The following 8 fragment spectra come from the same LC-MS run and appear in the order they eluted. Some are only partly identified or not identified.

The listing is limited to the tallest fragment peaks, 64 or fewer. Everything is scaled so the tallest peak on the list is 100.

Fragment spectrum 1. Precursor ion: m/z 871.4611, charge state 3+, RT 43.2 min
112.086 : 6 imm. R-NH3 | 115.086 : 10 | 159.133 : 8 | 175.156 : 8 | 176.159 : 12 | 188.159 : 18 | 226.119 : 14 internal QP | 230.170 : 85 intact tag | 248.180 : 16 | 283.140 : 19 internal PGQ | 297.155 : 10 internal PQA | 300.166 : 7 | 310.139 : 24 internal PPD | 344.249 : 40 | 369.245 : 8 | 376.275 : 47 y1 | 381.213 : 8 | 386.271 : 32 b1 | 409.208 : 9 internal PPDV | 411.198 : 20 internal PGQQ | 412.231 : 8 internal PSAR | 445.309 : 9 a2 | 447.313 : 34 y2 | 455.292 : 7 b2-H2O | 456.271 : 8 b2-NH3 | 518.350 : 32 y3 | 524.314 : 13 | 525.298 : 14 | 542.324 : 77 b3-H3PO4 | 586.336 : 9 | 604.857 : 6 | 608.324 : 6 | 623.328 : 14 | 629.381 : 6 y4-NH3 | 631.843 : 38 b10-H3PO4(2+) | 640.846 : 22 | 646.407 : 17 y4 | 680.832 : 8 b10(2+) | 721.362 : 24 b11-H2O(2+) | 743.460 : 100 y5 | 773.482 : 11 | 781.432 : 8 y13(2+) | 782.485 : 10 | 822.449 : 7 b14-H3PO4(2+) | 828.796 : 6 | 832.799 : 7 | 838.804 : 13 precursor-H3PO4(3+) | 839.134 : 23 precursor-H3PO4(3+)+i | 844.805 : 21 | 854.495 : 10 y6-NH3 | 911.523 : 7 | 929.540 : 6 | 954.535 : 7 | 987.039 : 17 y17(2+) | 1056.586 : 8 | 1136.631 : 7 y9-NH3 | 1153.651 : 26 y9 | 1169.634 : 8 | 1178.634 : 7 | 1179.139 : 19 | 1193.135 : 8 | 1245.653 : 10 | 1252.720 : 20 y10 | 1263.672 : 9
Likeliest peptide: [TMT6plex]-RSS[Phospho]PSARPPDVPGQQPQAAK[TMT6plex], high, 90%
Formula: C103[13C]8H185N32[15N]2O36P

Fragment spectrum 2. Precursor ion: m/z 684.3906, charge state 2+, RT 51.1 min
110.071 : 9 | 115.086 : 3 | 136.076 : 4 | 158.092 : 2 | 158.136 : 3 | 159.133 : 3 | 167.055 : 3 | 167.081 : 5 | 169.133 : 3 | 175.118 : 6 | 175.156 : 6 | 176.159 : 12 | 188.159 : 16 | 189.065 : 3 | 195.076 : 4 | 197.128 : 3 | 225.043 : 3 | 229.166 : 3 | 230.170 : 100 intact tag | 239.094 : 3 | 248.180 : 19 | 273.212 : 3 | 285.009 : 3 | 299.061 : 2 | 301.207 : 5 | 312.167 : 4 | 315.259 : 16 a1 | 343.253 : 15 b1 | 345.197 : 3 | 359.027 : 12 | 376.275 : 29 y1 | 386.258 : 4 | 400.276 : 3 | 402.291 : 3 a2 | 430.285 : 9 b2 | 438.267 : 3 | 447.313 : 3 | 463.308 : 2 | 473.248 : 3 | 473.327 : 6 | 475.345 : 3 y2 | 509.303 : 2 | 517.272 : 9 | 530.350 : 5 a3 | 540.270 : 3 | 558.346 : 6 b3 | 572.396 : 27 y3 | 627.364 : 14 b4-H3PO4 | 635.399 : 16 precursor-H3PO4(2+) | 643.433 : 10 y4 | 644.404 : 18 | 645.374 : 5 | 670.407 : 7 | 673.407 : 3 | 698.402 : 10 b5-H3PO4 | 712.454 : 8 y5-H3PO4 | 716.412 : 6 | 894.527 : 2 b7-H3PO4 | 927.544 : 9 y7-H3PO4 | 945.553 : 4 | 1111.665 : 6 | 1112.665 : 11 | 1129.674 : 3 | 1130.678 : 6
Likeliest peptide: [TMT6plex]-ISQS[Phospho]APVK[TMT6plex], very high, 99%
Formula: C52[13C]8H105N12[15N]2O19P

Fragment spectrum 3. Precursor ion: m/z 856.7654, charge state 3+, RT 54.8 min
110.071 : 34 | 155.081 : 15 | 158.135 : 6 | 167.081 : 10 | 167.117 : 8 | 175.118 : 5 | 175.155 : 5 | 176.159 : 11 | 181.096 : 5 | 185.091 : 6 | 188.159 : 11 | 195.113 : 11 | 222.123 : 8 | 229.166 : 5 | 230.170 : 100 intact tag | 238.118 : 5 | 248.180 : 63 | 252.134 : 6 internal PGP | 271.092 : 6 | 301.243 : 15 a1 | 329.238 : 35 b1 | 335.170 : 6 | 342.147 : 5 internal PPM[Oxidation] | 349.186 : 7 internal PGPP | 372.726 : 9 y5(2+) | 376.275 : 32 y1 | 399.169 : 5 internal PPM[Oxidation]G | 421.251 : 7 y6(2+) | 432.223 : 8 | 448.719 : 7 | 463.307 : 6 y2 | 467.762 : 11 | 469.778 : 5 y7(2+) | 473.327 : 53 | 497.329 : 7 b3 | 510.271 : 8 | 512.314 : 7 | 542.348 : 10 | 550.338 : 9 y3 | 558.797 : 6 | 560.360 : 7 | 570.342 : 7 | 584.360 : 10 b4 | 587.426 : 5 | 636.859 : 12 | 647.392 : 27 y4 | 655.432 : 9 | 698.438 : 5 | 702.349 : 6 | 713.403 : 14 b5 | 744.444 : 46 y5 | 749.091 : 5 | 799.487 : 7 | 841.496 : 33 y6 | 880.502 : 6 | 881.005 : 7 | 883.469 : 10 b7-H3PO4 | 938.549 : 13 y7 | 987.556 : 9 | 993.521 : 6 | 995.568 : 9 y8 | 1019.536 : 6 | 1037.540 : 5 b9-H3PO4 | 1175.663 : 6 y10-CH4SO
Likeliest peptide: [TMT6plex]-VPASETS[Phospho]PGPPPM[Oxidation]GPPPPSSK[TMT6plex], moderate, 75%; [TMT6plex]-VPASET[Phospho]SPGPPPM[Oxidation]GPPPPSSK[TMT6plex], very low, 25%

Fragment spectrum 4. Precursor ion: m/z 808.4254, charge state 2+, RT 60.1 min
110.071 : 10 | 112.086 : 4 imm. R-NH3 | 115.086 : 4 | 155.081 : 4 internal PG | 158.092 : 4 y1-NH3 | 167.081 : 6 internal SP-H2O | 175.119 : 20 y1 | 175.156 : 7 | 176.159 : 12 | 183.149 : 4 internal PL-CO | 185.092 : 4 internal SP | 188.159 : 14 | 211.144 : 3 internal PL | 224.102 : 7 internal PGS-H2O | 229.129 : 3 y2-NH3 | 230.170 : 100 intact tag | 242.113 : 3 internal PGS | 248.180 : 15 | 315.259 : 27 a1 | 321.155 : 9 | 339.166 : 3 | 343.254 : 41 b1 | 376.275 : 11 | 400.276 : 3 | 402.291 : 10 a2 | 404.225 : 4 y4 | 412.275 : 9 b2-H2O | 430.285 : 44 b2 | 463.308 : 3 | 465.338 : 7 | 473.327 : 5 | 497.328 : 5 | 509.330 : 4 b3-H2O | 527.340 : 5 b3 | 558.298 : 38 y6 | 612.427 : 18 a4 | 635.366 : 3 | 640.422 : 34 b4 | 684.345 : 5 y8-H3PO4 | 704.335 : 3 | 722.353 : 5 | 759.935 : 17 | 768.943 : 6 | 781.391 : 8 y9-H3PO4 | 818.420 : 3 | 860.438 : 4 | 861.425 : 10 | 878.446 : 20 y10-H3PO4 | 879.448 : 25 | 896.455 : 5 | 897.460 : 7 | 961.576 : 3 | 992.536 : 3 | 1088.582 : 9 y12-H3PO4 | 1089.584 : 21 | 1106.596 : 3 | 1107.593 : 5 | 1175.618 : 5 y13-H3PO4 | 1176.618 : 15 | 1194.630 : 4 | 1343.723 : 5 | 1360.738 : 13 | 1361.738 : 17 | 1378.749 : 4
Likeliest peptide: [TMT6plex]-LSPLPPGS[Phospho]PGSAAR, very high, 99%
Formula: C65[13C]4H116N18[15N]O23P

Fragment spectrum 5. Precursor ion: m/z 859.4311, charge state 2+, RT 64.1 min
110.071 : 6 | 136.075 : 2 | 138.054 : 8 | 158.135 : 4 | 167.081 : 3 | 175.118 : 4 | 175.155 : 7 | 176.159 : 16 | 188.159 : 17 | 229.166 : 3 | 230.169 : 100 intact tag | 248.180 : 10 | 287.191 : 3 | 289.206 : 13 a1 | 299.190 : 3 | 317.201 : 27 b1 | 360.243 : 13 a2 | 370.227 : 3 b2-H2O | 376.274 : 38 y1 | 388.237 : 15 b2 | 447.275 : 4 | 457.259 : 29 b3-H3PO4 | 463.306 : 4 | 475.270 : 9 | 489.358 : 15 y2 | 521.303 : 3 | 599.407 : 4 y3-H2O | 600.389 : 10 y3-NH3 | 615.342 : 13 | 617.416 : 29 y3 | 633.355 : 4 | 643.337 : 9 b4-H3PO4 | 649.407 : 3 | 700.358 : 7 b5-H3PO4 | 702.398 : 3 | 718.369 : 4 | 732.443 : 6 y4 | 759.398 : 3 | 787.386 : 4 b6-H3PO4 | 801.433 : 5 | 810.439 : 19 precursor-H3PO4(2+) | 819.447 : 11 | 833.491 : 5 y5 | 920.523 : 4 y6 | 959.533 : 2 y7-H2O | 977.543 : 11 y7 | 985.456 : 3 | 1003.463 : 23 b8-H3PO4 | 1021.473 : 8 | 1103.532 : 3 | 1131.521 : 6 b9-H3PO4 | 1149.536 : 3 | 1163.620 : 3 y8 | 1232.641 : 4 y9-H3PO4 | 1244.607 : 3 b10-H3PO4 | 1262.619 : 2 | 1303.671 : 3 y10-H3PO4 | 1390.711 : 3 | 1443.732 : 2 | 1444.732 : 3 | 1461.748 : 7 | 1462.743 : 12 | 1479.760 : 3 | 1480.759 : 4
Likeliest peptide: [TMT6plex]-SAS[Phospho]WGSTDQLK[TMT6plex], very high, 99%
Formula: C66[13C]8H119N16[15N]2O26P

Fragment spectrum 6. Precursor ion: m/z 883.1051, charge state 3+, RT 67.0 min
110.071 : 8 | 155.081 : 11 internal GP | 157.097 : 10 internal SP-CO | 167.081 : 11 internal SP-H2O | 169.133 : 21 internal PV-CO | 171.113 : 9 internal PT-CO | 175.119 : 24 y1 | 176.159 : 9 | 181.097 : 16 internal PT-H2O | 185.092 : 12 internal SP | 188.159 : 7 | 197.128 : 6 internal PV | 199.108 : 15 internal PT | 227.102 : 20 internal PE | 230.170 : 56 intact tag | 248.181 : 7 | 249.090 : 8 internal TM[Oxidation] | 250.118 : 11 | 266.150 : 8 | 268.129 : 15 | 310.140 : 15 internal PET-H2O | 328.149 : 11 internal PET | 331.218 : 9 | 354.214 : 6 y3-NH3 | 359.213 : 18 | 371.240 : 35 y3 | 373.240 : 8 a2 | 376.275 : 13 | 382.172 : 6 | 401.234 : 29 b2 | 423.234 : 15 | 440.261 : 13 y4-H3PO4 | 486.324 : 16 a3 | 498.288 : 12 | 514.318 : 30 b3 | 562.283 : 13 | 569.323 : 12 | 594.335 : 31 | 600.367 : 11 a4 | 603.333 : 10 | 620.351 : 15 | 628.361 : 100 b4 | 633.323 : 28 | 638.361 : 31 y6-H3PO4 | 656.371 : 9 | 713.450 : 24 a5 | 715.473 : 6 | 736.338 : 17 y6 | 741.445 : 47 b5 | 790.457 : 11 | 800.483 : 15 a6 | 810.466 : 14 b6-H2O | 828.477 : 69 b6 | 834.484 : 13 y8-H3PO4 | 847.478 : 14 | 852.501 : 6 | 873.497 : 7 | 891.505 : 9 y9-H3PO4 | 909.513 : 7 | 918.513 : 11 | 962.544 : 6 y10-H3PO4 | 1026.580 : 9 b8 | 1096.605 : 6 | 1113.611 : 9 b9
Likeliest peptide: [TMT6plex]-GNLNLSPTSPETM[Oxidation]AGPVPTS[Phospho]PVR, very high, 98%
Formula: C107[13C]4H185N29[15N]O40PS

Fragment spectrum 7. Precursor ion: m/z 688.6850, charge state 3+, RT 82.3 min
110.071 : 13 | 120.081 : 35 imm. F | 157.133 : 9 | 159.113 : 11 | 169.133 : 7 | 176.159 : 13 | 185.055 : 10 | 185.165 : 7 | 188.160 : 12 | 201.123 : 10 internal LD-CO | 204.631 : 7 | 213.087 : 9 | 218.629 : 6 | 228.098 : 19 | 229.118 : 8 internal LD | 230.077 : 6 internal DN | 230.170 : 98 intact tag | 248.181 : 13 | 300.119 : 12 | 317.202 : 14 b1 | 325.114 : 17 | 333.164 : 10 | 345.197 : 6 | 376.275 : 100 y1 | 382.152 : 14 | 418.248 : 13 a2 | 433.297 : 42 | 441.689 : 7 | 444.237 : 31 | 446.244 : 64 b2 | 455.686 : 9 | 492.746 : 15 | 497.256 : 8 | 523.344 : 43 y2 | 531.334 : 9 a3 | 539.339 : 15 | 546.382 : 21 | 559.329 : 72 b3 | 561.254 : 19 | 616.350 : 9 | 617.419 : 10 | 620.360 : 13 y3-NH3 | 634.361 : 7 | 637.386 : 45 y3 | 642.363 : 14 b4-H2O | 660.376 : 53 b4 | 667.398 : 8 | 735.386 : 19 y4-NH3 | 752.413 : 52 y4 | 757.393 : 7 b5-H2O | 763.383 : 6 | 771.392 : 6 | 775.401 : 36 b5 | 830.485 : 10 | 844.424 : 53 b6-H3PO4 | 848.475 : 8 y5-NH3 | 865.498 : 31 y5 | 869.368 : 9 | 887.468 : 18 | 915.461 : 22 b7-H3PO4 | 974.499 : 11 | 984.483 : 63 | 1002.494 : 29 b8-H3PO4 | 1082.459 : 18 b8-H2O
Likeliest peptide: [TMT6plex]-SELTDS[Phospho]ASVLDNFK[TMT6plex], high, 90%; [TMT6plex]-SELTDSAS[Phospho]VLDNFK[TMT6plex], very low, 5%
Formula: C81[13C]8H145N18[15N]2O33P

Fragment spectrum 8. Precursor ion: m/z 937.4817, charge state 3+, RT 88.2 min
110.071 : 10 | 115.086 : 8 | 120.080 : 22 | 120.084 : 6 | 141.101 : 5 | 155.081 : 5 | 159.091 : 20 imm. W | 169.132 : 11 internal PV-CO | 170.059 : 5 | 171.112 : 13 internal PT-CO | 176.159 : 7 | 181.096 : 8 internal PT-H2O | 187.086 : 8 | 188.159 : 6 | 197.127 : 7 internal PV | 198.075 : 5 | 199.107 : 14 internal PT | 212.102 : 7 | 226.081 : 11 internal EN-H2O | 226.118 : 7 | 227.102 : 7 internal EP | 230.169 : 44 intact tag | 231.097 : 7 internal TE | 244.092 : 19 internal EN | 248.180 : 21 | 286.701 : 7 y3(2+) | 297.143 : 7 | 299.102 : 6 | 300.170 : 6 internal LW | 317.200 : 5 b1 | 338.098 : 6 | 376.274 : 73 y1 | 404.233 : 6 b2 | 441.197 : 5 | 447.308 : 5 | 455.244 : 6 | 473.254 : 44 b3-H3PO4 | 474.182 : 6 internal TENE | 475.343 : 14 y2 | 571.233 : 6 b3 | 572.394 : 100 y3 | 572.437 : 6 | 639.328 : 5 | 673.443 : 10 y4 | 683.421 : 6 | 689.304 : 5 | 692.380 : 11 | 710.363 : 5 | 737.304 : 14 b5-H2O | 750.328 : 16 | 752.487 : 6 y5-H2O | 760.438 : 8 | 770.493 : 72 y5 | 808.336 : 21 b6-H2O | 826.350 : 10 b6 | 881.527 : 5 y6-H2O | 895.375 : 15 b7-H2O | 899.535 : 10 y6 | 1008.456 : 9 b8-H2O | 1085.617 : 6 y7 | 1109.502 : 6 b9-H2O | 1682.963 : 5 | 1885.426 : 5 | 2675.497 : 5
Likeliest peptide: [TMT6plex]-SSS[Phospho]PSASLTENELLWEPTPVK[TMT6plex], very high, 98%
Formula: C116[13C]8H199N26[15N]2O43P

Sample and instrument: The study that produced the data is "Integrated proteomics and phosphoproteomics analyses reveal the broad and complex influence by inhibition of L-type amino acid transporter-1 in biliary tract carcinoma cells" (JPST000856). This one is from Homo sapiens. The sample: strain: KKU-100; material: biliary tract cancer cells; extract: IMAC phosphopeptide enrichment. Digestion: trypsin. The experiment used Q Exactive as its mass spectrometer.